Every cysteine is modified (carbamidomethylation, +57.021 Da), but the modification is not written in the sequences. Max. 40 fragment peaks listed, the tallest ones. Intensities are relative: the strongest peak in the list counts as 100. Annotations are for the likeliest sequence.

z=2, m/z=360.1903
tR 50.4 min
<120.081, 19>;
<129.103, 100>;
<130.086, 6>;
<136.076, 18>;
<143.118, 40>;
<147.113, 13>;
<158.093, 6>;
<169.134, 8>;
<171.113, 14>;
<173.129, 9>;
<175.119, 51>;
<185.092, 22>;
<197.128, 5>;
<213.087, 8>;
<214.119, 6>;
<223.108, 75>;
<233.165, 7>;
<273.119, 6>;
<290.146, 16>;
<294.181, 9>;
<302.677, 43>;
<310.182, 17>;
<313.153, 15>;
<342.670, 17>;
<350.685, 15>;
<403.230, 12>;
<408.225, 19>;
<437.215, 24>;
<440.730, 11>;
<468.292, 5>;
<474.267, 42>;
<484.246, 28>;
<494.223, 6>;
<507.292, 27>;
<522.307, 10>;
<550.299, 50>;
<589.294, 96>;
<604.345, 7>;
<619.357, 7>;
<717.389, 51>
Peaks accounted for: 129.10: y1-H2O | 185.09: b2 | 120.08: imm. F | 147.11: y1 | 130.09: y1-NH3
First choice: SPSFGPK
Match probability: 80%
Observed mass: 718.366 Da
Apparently also in the isolation window: ISYKDALDR, charge 3, m/z 360.86; its peaks: 175.12: y1 | 290.15: y2 | 403.23: y3 | 474.27: y4 | 589.29: y5 | 717.39: y6

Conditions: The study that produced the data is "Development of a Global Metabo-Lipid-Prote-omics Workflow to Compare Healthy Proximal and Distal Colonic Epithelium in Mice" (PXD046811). The sample under study is from Mus musculus. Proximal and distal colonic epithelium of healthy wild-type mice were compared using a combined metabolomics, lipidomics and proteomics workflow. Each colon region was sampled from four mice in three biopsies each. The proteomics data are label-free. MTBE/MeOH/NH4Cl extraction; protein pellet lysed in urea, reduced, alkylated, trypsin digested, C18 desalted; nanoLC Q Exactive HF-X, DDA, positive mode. The proteins were cleaved with trypsin. Mass spectrometer Q Exactive HF-X, fragmentation HCD.